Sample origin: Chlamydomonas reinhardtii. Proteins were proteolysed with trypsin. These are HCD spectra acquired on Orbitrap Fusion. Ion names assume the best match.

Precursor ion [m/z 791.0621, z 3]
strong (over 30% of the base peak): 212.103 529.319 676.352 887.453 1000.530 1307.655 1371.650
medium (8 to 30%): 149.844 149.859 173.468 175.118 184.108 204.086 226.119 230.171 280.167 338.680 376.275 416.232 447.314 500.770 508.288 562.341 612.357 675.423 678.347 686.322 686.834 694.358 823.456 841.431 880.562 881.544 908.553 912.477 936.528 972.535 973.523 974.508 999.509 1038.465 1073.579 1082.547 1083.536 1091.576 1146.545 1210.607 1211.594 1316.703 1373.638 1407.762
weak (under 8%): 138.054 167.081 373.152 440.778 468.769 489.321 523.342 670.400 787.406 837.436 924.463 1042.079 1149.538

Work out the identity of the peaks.
175.118 [y1], 230.171 [cleaved tag], 373.152 [internal PQM[Oxidation]], 416.232 [b2], 508.288 [y4], 529.319 [b3], 612.357 [b4-CH4SO], 676.352 [b4], 686.322 [y11++], 694.358 [y5], 841.431 [y6], 887.453 [b6], 912.477 [y7], 936.528 [b7-CH4SO], 972.535 [a7], 999.509 [y8], 1000.530 [b7], 1082.547 [y9-CH4SO], 1146.545 [y9], 1307.655 [y11-CH4SO], 1371.650 [y11]

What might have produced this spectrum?
[TMT6plex]-GEIM[Oxidation]PNIPQM[Oxidation]SAFWYAVR
Probability: 99%

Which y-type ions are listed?
y1, y4, y5, y6, y7, y8, y9 and y11.

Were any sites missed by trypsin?
No missed cleavages.